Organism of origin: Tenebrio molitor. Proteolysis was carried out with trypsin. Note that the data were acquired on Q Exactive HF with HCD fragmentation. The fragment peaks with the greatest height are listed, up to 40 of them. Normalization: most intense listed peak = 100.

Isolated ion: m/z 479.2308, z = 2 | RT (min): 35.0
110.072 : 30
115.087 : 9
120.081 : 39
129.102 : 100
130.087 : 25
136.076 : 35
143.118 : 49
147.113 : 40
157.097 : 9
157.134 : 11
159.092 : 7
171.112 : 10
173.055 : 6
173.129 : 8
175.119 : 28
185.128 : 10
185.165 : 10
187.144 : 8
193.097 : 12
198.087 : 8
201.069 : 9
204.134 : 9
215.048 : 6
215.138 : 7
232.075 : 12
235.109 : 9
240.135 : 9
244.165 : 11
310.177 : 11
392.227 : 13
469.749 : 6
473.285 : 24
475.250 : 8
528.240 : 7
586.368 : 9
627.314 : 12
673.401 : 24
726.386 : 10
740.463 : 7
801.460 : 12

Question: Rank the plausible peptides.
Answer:
1) AC[Carbamidomethyl]VVSMYK	99%

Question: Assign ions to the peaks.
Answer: 147.11 = y(1); 310.18 = y(2); 627.31 = y(5); 726.39 = y(6); 232.08 = b(2); 129.10 = y(1)-H2O; 130.09 = y(1)-NH3; 136.08 = Imm-Y

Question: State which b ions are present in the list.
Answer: b2.

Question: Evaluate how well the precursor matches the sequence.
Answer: Using the theoretical m/z of 479.2303, one obtains an error of +1.1 ppm.

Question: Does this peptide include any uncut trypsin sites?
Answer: No.